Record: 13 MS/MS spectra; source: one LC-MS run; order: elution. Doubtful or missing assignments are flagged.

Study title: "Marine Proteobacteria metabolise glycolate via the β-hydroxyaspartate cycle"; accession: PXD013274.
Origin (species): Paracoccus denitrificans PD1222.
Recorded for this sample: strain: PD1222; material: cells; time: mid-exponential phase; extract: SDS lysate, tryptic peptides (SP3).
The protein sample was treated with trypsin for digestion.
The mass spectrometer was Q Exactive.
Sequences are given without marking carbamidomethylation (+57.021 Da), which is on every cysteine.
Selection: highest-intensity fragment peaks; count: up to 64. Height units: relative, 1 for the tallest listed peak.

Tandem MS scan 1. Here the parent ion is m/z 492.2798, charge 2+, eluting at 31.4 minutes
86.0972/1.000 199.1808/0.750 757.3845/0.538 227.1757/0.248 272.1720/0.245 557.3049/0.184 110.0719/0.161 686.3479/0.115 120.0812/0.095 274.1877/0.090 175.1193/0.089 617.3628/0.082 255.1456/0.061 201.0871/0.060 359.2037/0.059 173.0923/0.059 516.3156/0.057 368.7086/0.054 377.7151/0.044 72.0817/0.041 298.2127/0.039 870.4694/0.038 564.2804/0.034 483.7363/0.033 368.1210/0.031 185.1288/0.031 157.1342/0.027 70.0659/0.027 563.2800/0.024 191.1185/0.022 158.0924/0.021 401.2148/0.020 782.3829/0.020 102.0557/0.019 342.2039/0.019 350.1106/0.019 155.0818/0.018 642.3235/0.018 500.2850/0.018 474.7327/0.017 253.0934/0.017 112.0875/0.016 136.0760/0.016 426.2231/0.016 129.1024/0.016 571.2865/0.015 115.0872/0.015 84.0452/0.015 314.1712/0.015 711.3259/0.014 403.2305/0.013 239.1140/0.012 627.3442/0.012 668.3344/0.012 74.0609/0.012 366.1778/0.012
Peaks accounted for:
175.1193 y1+
272.1720 y2+
401.2148 y3+
500.2850 y4+
557.3049 y5+
686.3479 y6+
757.3845 y7+
870.4694 y8+
227.1757 b2+
298.2127 b3+
158.0924 y1-NH3+
255.1456 y2-NH3+
668.3344 y6-H2O+
199.1808 a2+
157.1342 internal IA-CO
173.0923 internal AE-CO
185.1288 internal IA
201.0871 internal AE
314.1712 internal IAE
70.0659 imm. P
72.0817 imm. V
84.0452 imm. E-H2O
86.0972 imm. L/I
102.0557 imm. E
112.0875 imm. R-NH3
Peptide call: LIAEGVEPR - 0.99
Theoretical neutral mass: 982.5447 Da
Precursor mass error: +0.3 ppm
Cleavages seen: 8 of 8
Taxon: Paracoccus denitrificans

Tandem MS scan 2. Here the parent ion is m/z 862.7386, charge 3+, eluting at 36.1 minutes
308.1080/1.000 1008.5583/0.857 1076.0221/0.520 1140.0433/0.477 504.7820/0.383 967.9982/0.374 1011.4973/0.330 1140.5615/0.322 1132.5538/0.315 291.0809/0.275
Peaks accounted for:
1008.5583 y10+
504.7820 y10++
967.9982 y19++
1011.4973 y20++
1076.0221 y21++
1140.0433 y22++
308.1080 b2+
Peptide call: FCQESGFQPTHGMAPSAAGPKPQR - 0.60 or none of these - 0.40

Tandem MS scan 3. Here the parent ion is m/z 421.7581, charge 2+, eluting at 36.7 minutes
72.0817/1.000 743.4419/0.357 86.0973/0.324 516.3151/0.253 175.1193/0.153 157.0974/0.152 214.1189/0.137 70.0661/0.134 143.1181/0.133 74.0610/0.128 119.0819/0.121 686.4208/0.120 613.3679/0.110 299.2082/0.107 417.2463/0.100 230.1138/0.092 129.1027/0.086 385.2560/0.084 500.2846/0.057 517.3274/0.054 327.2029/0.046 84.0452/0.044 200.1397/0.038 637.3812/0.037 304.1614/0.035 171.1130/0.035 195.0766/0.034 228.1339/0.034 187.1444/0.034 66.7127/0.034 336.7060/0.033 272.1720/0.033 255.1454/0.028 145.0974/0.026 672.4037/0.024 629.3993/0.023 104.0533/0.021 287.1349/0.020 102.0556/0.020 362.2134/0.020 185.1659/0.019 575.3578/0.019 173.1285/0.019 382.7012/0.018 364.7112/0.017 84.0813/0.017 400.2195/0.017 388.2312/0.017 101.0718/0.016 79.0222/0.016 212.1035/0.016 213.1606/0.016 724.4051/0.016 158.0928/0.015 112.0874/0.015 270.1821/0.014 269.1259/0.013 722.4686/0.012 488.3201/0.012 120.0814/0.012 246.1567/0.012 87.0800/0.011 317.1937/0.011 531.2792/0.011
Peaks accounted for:
175.1193 y1+
304.1614 y2+
417.2463 y3+
516.3151 y4+
629.3993 y5+
686.4208 y6+
743.4419 y7+
157.0974 b2+
214.1189 b3+
327.2029 b4+
158.0928 y1-NH3+
287.1349 y2-NH3+
400.2195 y3-NH3+
129.1027 a2+
299.2082 a4+
143.1181 internal GI-CO
171.1130 internal GI
185.1659 internal IV-CO
213.1606 internal IV
228.1339 internal GGI
270.1821 internal GIV
72.0817 imm. V
84.0452 imm. E-H2O
86.0973 imm. L/I
102.0556 imm. E
112.0874 imm. R-NH3
Peptide call: VGGIVIER - 0.99
Theoretical neutral mass: 841.5022 Da
Precursor mass error: -0.6 ppm
Cleavages seen: 7 of 7
Taxon: Paracoccus denitrificans

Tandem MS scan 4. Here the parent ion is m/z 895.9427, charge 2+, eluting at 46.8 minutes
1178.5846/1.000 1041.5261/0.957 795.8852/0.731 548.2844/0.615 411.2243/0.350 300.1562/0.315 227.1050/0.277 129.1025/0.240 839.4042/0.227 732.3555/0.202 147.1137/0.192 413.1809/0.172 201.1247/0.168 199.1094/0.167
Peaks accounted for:
147.1137 y1+
411.2243 y3+
548.2844 y4+
1041.5261 y8+
1178.5846 y9+
795.8852 y12++
839.4042 y13++
201.1247 b2+
129.1025 y1-H2O+
732.3555 b6-H2O+
199.1094 internal PE-CO
227.1050 internal PE
413.1809 internal PEW
Peptide call: ISPEWHGWLHHTYK - 0.99
Theoretical neutral mass: 1789.8689 Da
Precursor mass error: +1.1 ppm
Cleavages seen: 7 of 13
Taxon: Paracoccus denitrificans

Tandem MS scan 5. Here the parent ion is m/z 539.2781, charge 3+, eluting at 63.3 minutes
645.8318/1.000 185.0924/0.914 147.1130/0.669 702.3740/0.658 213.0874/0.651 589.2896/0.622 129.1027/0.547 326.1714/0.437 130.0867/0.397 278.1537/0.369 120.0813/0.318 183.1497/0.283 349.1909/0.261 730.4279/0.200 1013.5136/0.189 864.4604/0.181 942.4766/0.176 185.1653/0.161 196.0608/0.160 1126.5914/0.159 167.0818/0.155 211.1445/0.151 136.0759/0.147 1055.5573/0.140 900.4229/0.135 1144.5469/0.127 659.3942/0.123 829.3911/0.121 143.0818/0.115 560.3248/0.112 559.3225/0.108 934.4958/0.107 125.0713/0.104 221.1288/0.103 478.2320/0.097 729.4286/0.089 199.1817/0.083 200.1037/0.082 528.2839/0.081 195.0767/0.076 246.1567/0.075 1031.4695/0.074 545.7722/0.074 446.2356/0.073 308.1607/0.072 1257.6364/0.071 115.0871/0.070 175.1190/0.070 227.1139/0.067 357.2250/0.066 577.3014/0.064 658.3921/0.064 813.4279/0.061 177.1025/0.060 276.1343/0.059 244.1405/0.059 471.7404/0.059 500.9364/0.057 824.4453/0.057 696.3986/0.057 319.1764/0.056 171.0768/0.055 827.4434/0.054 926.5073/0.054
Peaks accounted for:
147.1130 y1+
278.1537 y2+
349.1909 y3+
478.2320 y4+
577.3014 y5+
545.7722 y9++
589.2896 y10++
645.8318 y11++
702.3740 y12++
500.9364 y13+++
213.0874 b2+
326.1714 b3+
129.1027 y1-H2O+
130.0867 y1-NH3+
195.0767 b2-H2O+
308.1607 b3-H2O+
446.2356 b8-NH3++
185.0924 a2+
183.1497 internal PL-CO
211.1445 internal PL
244.1405 internal SR
357.2250 internal LSR
Peptide call: DPLLSRPEMVEAMK - 0.99
Theoretical neutral mass: 1614.8109 Da
Precursor mass error: +0.9 ppm
Cleavages seen: 10 of 13
Taxon: Paracoccus denitrificans

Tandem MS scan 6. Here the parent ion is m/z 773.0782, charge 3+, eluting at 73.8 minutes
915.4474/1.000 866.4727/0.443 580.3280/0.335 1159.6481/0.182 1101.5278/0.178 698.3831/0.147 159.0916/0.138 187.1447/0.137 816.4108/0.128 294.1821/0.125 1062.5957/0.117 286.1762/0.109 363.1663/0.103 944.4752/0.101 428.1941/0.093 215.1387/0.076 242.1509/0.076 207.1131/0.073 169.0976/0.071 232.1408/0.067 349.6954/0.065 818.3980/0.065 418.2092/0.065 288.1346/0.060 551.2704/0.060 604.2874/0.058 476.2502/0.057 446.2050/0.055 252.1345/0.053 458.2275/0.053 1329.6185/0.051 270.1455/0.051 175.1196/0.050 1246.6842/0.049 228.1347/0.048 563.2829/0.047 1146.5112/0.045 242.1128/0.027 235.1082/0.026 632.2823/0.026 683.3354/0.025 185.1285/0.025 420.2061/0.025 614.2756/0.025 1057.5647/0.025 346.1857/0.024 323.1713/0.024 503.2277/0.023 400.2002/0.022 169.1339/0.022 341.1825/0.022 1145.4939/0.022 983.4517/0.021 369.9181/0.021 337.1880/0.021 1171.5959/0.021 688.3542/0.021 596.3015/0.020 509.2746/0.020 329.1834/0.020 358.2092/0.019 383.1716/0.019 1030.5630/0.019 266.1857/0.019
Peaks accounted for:
358.2092 y4+
698.3831 y8+
349.6954 y8++
866.4727 y10+
1062.5957 y12+
1159.6481 y13+
580.3280 y13++
1246.6842 y14+
235.1082 b2+
363.1663 b3+
476.2502 b4+
563.2829 b5+
341.1825 y4-NH3+
207.1131 a2+
252.1345 internal PAT-H2O
270.1455 internal PAT
294.1821 internal PPV
329.1834 internal QLS
337.1880 internal PAPA
509.2746 internal PAPATA
Peptide call: SFQLSPAPATASPPVPAPATAGGPK - 0.90
Theoretical neutral mass: 2316.2114 Da
Precursor mass error: +0.6 ppm
Cleavages seen: 10 of 24
Taxon: Paracoccus denitrificans
Another precursor seems to contribute: GTTWWPGQNVGMGR (2+, m/z 773.86): y1+ 175.1196, y2+ 232.1408, y4+ 420.2061, b4+ 446.2050, b5+ 632.2823, y8+ 818.3980, y9+ 915.4474, y10+ 1101.5278

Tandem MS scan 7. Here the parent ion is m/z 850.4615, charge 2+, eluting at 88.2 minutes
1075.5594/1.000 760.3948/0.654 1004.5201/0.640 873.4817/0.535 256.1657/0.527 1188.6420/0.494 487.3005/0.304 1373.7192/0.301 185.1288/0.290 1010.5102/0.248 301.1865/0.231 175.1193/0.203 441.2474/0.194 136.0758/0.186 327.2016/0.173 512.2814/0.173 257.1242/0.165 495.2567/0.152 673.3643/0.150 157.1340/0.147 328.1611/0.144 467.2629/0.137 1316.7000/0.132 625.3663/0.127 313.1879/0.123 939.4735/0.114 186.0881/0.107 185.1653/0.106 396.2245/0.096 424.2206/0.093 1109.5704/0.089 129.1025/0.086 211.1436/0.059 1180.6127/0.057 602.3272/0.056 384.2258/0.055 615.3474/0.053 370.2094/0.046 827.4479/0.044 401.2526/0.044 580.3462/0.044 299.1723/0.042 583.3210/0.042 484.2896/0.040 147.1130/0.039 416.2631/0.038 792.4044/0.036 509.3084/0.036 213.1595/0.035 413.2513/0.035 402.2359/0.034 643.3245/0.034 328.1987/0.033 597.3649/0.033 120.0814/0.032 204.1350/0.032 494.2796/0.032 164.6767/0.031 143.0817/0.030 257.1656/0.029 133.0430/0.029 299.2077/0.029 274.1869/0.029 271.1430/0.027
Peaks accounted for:
175.1193 y1+
274.1869 y2+
416.2631 y4+
487.3005 y5+
602.3272 y6+
673.3643 y7+
760.3948 y8+
873.4817 y9+
1004.5201 y10+
1075.5594 y11+
1188.6420 y12+
1316.7000 y13+
1373.7192 y14+
185.1288 b2+
256.1657 b3+
327.2016 b4+
384.2258 b5+
512.2814 b6+
625.3663 b7+
827.4479 b9+
328.1987 y3-NH3+
495.2567 b6-NH3+
157.1340 a2+
299.2077 a4+
484.2896 a6+
143.0817 internal AA
186.0881 internal GQ
257.1242 internal AGQ
299.1723 internal GQL
313.1879 internal QLA
328.1611 internal AAGQ
370.2094 internal AGQL
Peptide call: ALAAGQLAMISADAAAVR - 0.99
Theoretical neutral mass: 1698.9087 Da
Precursor mass error: -0.1 ppm
Cleavages seen: 15 of 17
Taxon: Paracoccus denitrificans

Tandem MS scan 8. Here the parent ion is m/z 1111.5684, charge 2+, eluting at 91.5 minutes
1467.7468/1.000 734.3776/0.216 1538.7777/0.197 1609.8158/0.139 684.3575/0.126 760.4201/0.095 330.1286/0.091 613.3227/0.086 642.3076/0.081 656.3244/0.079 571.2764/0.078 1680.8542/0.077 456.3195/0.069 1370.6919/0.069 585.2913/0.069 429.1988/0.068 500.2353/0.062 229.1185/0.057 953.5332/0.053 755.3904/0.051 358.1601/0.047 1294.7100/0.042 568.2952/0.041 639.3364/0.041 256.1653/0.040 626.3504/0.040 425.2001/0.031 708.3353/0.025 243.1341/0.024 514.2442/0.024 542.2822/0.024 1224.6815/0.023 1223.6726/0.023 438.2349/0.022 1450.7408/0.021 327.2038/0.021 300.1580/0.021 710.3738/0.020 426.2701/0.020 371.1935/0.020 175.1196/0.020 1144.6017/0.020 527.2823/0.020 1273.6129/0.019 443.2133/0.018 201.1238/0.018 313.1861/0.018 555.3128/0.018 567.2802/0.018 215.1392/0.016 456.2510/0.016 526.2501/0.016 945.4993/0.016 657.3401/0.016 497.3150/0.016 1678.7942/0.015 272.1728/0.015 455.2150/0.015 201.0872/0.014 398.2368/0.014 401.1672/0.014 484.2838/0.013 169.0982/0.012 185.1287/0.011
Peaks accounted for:
175.1196 y1+
760.4201 y6+
945.4993 y8+
1144.6017 y10+
1370.6919 y12+
1467.7468 y13+
734.3776 y13++
1538.7777 y14+
1609.8158 y15+
1680.8542 y16+
229.1185 b2+
358.1601 b3+
429.1988 b4+
542.2822 b5+
613.3227 b6+
684.3575 b7+
755.3904 b8+
201.1238 a2+
169.0982 internal AP
185.1287 internal AL
201.0872 internal EA
256.1653 internal ALA
327.2038 internal ALAA
330.1286 internal EEA
443.2133 internal EEAL
Peptide call: VEEALAAAPPEQAGQPLMMLR - 0.99
Theoretical neutral mass: 2221.1235 Da
Precursor mass error: -0.6 ppm
Cleavages seen: 12 of 20
Taxon: Paracoccus denitrificans

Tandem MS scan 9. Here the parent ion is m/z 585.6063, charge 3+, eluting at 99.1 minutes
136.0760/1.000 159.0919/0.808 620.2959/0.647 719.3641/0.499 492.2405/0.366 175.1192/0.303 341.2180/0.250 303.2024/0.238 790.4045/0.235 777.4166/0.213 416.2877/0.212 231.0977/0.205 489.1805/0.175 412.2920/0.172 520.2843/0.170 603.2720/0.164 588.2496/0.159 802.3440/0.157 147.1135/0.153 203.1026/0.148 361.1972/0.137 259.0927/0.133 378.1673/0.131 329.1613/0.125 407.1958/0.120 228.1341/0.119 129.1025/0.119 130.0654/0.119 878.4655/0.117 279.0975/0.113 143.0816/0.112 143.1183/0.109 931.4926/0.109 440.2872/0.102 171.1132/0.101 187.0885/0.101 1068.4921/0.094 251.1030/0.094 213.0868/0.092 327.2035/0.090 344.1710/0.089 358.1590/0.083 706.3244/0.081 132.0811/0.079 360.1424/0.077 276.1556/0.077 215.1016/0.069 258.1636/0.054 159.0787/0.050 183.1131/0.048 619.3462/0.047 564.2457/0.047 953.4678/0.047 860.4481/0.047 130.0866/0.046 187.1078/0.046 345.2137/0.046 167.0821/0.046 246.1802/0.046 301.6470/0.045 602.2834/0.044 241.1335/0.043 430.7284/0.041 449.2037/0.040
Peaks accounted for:
175.1192 y1+
361.1972 y2+
492.2405 y3+
620.2959 y4+
719.3641 y5+
790.4045 y6+
953.4678 y7+
1068.4921 y8+
231.0977 b2+
360.1424 b3+
489.1805 b4+
588.2496 b5+
802.3440 b7+
344.1710 y2-NH3+
602.2834 y4-H2O+
603.2720 y4-NH3+
213.0868 b2-H2O+
203.1026 a2+
143.1183 internal AV-CO
171.1132 internal AV
187.1078 internal VD-CO
215.1016 internal VD
228.1341 internal VQ
251.1030 internal DY-CO
259.0927 internal EE
279.0975 internal DY
358.1590 internal EEV
378.1673 internal VDY
449.2037 internal VDYA
136.0760 imm. Y
159.0919 imm. W
Peptide call: TEEEVVDYAVQMWR - 0.99
Theoretical neutral mass: 1753.7981 Da
Precursor mass error: -0.6 ppm
Cleavages seen: 12 of 13
Taxon: Paracoccus denitrificans
Another precursor seems to contribute: AAWVYDVATGTVLMEK (3+, m/z 585.30): b2+ 143.0816, y1+ 147.1135, y2+ 276.1556, b3+ 329.1613, y3+ 407.1958, y5+ 619.3462, y7+ 777.4166, y8+ 878.4655

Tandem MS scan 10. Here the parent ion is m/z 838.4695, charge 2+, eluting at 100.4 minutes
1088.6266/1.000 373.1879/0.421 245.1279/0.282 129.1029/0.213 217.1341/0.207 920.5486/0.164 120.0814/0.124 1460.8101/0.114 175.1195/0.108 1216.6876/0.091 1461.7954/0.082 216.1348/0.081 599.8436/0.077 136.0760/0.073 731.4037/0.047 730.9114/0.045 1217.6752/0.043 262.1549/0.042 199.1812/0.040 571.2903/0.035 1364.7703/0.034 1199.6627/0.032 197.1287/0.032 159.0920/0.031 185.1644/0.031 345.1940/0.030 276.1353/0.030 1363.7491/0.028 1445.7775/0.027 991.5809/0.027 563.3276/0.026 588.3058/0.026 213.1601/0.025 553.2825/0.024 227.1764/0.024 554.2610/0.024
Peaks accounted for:
175.1195 y1+
563.3276 y5+
920.5486 y8+
991.5809 y9+
1088.6266 y10+
1216.6876 y11+
1363.7491 y12+
1460.8101 y13+
730.9114 y13++
216.1348 b2+
588.3058 b5+
1199.6627 y11-NH3+
571.2903 b5-NH3+
217.1341 internal PF-CO
245.1279 internal PF
276.1353 internal FQ
373.1879 internal PFQ
120.0814 imm. F
Peptide call: SKPFQPAPLFAGFIR - 0.99
Theoretical neutral mass: 1674.9246 Da
Precursor mass error: -0.1 ppm
Cleavages seen: 8 of 14
Taxon: Paracoccus denitrificans

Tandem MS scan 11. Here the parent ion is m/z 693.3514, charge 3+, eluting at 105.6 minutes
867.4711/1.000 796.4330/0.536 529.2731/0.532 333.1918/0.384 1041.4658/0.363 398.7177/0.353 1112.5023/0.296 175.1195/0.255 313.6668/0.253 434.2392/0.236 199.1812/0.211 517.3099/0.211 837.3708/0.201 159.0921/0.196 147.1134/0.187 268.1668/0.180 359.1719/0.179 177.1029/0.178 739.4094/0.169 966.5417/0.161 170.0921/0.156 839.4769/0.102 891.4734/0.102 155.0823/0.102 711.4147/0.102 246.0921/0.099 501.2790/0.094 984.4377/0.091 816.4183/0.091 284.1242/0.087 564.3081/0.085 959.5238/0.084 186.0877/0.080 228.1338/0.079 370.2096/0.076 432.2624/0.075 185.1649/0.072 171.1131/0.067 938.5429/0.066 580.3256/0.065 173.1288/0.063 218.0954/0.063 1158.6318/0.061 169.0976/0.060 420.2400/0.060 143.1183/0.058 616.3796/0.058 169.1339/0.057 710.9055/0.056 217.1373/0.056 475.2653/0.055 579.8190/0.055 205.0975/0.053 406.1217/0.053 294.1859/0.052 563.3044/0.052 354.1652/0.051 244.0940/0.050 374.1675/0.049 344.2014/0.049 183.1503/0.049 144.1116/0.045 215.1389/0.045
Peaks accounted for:
147.1134 y1+
333.1918 y2+
432.2624 y3+
563.3044 y4+
837.3708 y6+
984.4377 y7+
1041.4658 y8+
1112.5023 y9+
359.1719 b3+
529.2731 b5+
313.6668 b6++
739.4094 b7+
370.2096 b7++
796.4330 b8+
398.7177 b8++
867.4711 b9+
434.2392 b9++
966.5417 b10+
475.2653 b10-NH3++
501.2790 a5+
711.4147 a7+
839.4769 a9+
938.5429 a10+
143.1183 internal GL-CO
171.1131 internal GL
177.1029 internal GF-CO
205.0975 internal GF
218.0954 internal NM-CO
228.1338 internal GAV
246.0921 internal NM
268.1668 internal GLP
406.1217 internal CNM
159.0921 imm. W
Peptide call: RSDGLPIGAVAGFCNMVWK - 0.99
Theoretical neutral mass: 2077.0237 Da
Precursor mass error: +4.2 ppm
Cleavages seen: 14 of 18
Taxon: Paracoccus denitrificans

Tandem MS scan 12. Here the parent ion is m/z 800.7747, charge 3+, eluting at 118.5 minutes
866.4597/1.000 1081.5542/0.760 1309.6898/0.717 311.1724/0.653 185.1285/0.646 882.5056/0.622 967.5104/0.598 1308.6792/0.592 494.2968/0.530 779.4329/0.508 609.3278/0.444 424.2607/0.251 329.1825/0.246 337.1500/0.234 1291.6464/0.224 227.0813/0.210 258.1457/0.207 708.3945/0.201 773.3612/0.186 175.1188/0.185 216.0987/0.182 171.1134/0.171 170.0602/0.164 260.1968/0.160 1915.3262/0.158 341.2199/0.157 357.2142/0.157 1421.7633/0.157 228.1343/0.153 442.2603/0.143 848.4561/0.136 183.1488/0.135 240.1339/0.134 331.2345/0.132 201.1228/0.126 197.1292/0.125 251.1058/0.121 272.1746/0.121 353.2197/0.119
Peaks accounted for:
260.1968 y2+
331.2345 y3+
494.2968 y4+
609.3278 y5+
708.3945 y6+
779.4329 y7+
866.4597 y8+
967.5104 y9+
1081.5542 y10+
1308.6792 y13+
1421.7633 y14+
185.1285 b2+
329.1825 b4+
882.5056 b9+
848.4561 y8-H2O+
1291.6464 y13-NH3+
311.1724 b4-H2O+
424.2607 b5-H2O+
171.1134 internal IG
201.1228 internal SI
216.0987 internal NT
228.1343 internal LN
240.1339 internal IGS-H2O
258.1457 internal IGS
341.2199 internal LGGL
357.2142 internal GSIV
1309.6898 y13+ isotope
Peptide call: AIGSIVLNNPLGGLNTSAVDYALK - 0.99
Theoretical neutral mass: 2399.3060 Da
Precursor mass error: -1.6 ppm
Cleavages seen: 14 of 23
Taxon: Paracoccus denitrificans

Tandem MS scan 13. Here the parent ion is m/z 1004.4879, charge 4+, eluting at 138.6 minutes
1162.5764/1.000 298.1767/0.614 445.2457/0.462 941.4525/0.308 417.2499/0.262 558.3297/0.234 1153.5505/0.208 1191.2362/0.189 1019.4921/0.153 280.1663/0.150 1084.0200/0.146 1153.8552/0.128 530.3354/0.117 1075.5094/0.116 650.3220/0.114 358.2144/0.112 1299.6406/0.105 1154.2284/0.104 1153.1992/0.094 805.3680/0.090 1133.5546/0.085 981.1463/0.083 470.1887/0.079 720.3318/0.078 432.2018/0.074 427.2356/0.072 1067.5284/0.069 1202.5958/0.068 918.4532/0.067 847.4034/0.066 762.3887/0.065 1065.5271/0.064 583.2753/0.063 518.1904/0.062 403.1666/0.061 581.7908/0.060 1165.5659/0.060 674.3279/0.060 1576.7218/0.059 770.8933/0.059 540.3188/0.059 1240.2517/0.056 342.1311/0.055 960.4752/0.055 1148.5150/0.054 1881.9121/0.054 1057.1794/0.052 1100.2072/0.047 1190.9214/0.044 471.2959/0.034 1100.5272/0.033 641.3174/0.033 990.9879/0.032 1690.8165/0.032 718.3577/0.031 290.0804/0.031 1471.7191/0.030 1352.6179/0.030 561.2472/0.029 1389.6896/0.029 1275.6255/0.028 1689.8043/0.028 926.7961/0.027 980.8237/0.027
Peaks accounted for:
432.2018 y3+
561.2472 y4+
674.3279 y5+
805.3680 y6+
918.4532 y7+
1065.5271 y8+
1162.5764 y9+
581.7908 y9++
1299.6406 y10+
650.3220 y10++
770.8933 y12++
1881.9121 y15+
941.4525 y15++
990.9879 y16++
1019.4921 y17++
1084.0200 y18++
1133.5546 y19++
1275.6255 y21++
980.8237 y25+++
1153.1992 y29+++
1190.9214 y30+++
298.1767 b3+
445.2457 b4+
558.3297 b5+
718.3577 b6+
847.4034 b7+
960.4752 b8+
1075.5094 b9+
1352.6179 b12+
1067.5284 b19++
641.3174 y10-H2O++
762.3887 y12-NH3++
280.1663 b3-H2O+
427.2356 b4-H2O+
540.3188 b5-H2O+
417.2499 a4+
530.3354 a5+
290.0804 internal CE
342.1311 internal PED
358.2144 internal PLF
403.1666 internal LCE
470.1887 internal PEDQ
471.2959 internal PLFL
518.1904 internal CELD
583.2753 internal PEDQL
720.3318 internal PEDQLH
Peptide call: SPLFLCELDYGGIFHVEGVPEDQLHPFLMIECPR - 0.99
Theoretical neutral mass: 4013.9154 Da
Precursor mass error: +1.8 ppm
Cleavages seen: 23 of 33
Taxon: Paracoccus denitrificans